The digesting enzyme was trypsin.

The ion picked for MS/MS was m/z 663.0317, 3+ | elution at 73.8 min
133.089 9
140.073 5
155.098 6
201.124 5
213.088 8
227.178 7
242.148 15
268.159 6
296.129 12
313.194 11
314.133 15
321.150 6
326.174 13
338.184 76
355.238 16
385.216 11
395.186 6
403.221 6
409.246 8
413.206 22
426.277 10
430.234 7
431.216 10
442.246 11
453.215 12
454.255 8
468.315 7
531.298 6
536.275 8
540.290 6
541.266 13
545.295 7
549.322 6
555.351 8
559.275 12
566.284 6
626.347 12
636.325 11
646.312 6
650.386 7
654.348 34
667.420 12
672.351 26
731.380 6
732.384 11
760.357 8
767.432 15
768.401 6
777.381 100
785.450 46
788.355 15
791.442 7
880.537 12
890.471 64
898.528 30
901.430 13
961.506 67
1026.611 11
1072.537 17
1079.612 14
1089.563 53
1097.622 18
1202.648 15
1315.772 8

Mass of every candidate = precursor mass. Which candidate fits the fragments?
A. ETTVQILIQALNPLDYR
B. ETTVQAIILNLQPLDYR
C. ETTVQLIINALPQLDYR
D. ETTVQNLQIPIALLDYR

A. Counting the matched b and y ions gives 15 for A, 5 for B, 11 for C and 5 for D.

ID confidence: 99%
Peak assignments: 338.184 y2, 453.215 y3, 566.284 y4, 777.381 y6, 890.471 y7, 961.506 y8, 1089.563 y9, 545.295 y9^2, 1202.648 y10, 431.216 b4, 559.275 b5, 672.351 b6, 785.450 b7, 898.528 b8, 1097.622 b10, 321.150 y2-17, 646.312 y5-17, 760.357 y6-17, 1072.537 y9-17, 536.275 y9-18^2, 213.088 b2-18, 314.133 b3-18, 413.206 b4-18, 541.266 b5-18, 654.348 b6-18, 767.432 b7-18, 768.401 b7-17, 1079.612 b10-18, 403.221 a4, 201.124 internal TV, 227.178 internal IL, 242.148 internal QI, 326.174 internal PLD, 355.238 internal QIL, 468.315 internal QILI